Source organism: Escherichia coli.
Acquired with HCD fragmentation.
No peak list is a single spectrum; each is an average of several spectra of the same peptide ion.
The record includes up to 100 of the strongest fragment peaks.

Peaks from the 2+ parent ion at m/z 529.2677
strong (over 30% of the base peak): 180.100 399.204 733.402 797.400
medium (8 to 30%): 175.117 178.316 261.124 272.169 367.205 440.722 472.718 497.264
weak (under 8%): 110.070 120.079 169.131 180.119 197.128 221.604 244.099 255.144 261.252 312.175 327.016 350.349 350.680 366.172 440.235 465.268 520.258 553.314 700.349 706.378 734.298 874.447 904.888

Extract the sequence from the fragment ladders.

At charge 2+, a precursor m/z of 529.2677 gives a neutral mass of 1056.521 Da.

The y-ion series, read from the C-terminus, with a start of 19.018 (water plus a proton):
y1 175.117: +156.099 = R
y2 312.175: +137.058 = H
y3 440.235: +128.060 = Q
y4 553.314: +113.079 = L/I
y5 700.349: +147.035 = M(+15.99)
y6 797.400: +97.051 = P
Mass difference, last y ion to MH+: 260.13 = a gap, perhaps L/I + M(+15.99), or P + Y

Sequence with mass gaps: <260.13>PM[+15.9949]LQHR. Mass does not tell L from I, so L stands for either.

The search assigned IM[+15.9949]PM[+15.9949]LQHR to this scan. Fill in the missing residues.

IM[+15.9949] accounts for the 260.13 gap (calc. 260.119).
The peptide's calculated mass is 1056.521 Da.

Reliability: high, 99%
Ion assignments: {"110.070": "imm H", "175.117": "y(1)", "197.128": "b(2)-CH4SO", "261.124": "b(2)", "312.175": "y(2)", "350.680": "y(5)²⁺", "367.205": "y(6)-CH4SO²⁺", "399.204": "y(6)²⁺", "440.235": "y(3)", "440.722": "y(7)-CH4SO²⁺", "472.718": "y(7)²⁺", "497.264": "parent-CH4SO²⁺", "520.258": "parent-H2O²⁺", "553.314": "y(4)", "700.349": "y(5)", "733.402": "y(6)-CH4SO", "797.400": "y(6)"}